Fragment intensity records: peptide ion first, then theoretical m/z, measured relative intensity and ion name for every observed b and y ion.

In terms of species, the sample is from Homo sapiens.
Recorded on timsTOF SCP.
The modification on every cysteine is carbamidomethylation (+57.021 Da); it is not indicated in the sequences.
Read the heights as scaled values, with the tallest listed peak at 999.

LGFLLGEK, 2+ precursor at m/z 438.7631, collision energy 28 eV
763.435 : 999 "y7"
559.345 : 958 "y5"
333.177 : 523 "y3"
706.413 : 357 "y6"
544.349 : 351 "b5"
318.181 : 327 "b3"
446.261 : 274 "y4"
431.265 : 232 "b4"

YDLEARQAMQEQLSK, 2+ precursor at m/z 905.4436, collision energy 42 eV
748.362 : 999 "b6"
1335.600 : 912 "b11"
521.224 : 766 "b4"
475.287 : 514 "y4"
234.145 : 446 "y2"
604.330 : 369 "y5"

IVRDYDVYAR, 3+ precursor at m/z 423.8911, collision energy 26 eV
578.791 : 999 "y9++"
409.219 : 718 "y3"
508.288 : 406 "y4"
484.288 : 361 "b4"
623.315 : 334 "y5"
647.351 : 268 "b5"
762.378 : 268 "b6"
786.378 : 156 "y6"
529.257 : 103 "y8++"

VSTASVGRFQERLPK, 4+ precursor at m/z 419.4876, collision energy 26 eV
658.875 : 999 "y11++"
917.520 : 942 "y7"
694.394 : 806 "y12++"
770.452 : 321 "y6"
565.825 : 71 "y9++"
513.351 : 64 "y4"

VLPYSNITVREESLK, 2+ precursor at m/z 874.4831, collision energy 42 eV
605.314 : 999 "y5"
476.271 : 906 "y4"
347.229 : 870 "y3"
310.213 : 684 "b3"
1188.658 : 647 "y10"
1275.690 : 629 "y11"
860.484 : 444 "y7"
473.276 : 324 "b4"
961.531 : 324 "y8"
761.415 : 102 "y6"

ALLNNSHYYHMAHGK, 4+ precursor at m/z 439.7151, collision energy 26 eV
340.668 : 999 "y6++"
572.261 : 871 "y9++"
786.362 : 672 "y13++"
672.799 : 497 "y11++"
729.820 : 497 "y12++"
615.777 : 444 "y10++"
543.271 : 421 "y5"
680.330 : 397 "y6"
412.230 : 362 "y4"
341.193 : 339 "y3"
1006.456 : 292 "y8"
843.393 : 187 "y7"

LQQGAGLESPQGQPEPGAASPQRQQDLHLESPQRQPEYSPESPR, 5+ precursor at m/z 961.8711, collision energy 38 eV
797.415 : 999 "b8"
1109.559 : 685 "b11"
1294.639 : 666 "b13"
668.373 : 552 "b7"
370.208 : 533 "b3"
555.289 : 495 "b6"
884.447 : 86 "b9"

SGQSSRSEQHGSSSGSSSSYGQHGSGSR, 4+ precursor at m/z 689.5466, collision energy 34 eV
807.841 : 999 "y17++"
600.285 : 908 "y6"
518.234 : 618 "y10++"
300.646 : 607 "y6++"
406.204 : 601 "y4"
474.212 : 594 "b9++"
836.351 : 587 "y18++"
571.253 : 557 "b11++"
364.675 : 459 "y7++"
658.285 : 446 "b13++"
764.325 : 439 "y16++"
614.769 : 435 "b12++"
730.311 : 422 "b15++"
819.359 : 422 "b8"
701.801 : 419 "b14++"
785.365 : 402 "y8"
319.172 : 385 "y3"
677.293 : 351 "y14++"
773.827 : 351 "b16++"
948.428 : 341 "y9"
690.317 : 324 "b7"
474.718 : 317 "y9++"
720.809 : 314 "y15++"
273.119 : 310 "b3"
1078.447 : 273 "b22++"
360.151 : 270 "b4"
605.266 : 270 "y12++"
561.750 : 263 "y11++"
393.186 : 260 "y8++"
728.343 : 257 "y7"
860.859 : 250 "b18++"
463.226 : 236 "y5"
904.375 : 233 "b19++"
904.881 : 196 "y19++"
542.742 : 169 "b10++"
603.284 : 159 "b6"
1014.418 : 149 "b21++"
947.418 : 135 "b9"